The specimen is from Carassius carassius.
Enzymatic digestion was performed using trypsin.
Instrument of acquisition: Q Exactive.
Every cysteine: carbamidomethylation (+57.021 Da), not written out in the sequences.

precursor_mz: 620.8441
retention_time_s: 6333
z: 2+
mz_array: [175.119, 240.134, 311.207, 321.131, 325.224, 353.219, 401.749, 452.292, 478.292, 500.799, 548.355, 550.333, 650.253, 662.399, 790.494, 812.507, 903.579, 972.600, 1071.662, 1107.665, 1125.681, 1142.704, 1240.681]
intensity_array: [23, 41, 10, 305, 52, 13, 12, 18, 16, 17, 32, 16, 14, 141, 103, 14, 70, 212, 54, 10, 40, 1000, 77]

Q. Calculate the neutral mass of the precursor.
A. Using (m/z − 1.00728) × 2, the mass is 1239.674 Da.

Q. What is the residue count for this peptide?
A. 10 residues in total.

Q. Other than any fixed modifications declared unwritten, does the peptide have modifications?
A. Yes, the peptide bears phosphorylation on S3.

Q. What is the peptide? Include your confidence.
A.
- AVS[+79.9663]LKNFILR - almost certain

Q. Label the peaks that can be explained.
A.
y1 +R: 175.119
y4 +FIL: 548.355
y5 +N: 662.399
y6 +K: 790.494
y7 +L: 903.579
y7²⁺: 452.292
y8-H3PO4: 972.600
y9-H3PO4: 1071.662
b3-H3PO4: 240.134
b4-H3PO4: 353.219
p: 1240.681

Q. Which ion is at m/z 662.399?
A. m/z 662.399 is labelled y5, which refers to the last 5 residues (NFILR), charge 1+.

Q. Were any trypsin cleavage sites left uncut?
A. The missed-cleavage count is 1, with no cut after K5.